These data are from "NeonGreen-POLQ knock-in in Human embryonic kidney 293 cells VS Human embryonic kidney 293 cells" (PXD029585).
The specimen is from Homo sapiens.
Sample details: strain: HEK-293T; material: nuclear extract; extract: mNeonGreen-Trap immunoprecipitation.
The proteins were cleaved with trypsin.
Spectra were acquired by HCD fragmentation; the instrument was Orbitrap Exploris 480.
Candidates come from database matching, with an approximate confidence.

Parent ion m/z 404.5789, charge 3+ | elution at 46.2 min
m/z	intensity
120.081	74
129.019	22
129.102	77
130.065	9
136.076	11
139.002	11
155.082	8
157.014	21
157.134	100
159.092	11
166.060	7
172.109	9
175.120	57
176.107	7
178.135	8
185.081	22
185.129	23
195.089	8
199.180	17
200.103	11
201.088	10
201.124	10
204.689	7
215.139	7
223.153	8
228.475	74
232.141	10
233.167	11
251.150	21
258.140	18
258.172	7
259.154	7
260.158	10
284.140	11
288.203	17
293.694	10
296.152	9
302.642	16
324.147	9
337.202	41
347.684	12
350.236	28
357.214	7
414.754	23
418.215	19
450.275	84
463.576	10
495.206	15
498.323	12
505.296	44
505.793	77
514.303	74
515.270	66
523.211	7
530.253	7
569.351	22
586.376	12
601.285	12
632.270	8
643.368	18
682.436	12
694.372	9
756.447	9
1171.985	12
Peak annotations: 175.120: y1 +R, 258.172: y4++ +ALR, 586.376: y5 +A, 293.694: y5++, 350.236: y6++ +I, 414.754: y7++ +E, 450.275: y8++ +A, 514.303: y9++ +Q, 185.129: b2 +AL, 498.323: y4-NH3, 569.351: y5-NH3, 682.436: y6-NH3, 505.296: y9-H2O++, 505.793: y9-NH3++, 157.134: a2, 172.109: internal-QA-CO, 200.103: internal-QA, 201.088: internal-AE
Putative peptide: ALQAEIAALRR
Confidence in the match: 0.99
PTMs: none | Molecular formula: C52H94N18O15 | Monoisotopic mass: 1210.7146 Da | Matched intensity: 43% | Cleavages seen: 7 of 10 | Protein: Centromere protein P (CENPP, Q6IPU0) | Species: Homo sapiens | Neutral mass: 1210.715 Da | Order taken from the database: A1-L2, A8-R10